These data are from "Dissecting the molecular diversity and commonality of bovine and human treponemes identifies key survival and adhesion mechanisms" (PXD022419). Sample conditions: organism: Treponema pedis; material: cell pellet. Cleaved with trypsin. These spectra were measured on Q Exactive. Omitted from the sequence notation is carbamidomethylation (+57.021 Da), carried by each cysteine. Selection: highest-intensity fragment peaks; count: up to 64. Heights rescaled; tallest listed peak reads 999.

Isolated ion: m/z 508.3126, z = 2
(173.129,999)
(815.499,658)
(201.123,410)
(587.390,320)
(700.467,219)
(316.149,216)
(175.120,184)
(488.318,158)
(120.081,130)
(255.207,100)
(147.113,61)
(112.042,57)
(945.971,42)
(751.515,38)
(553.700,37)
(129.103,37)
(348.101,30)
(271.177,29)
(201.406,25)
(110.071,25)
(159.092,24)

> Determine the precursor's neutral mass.
From (m/z − 1.00728) × 2 we get 1014.611 Da.

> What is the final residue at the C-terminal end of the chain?
Residue: arginine (R).

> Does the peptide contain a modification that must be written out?
No.

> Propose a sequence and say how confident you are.
  SIDIVSLLR, probability 0.99

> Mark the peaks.
* 175.12 = y1
* 488.32 = y4
* 587.39 = y5
* 700.47 = y6
* 815.50 = y7
* 201.12 = b2
* 316.15 = b3
* 271.18 = y2-NH3
* 173.13 = a2

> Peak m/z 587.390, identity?
mz=587.390; ion=y5; description=the last 5 residues (VSLLR), charge 1+

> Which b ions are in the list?
b2 and b3.

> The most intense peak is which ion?
m/z 173.129 represents a2, namely the first 2 residues (SI), charge 1+, minus CO.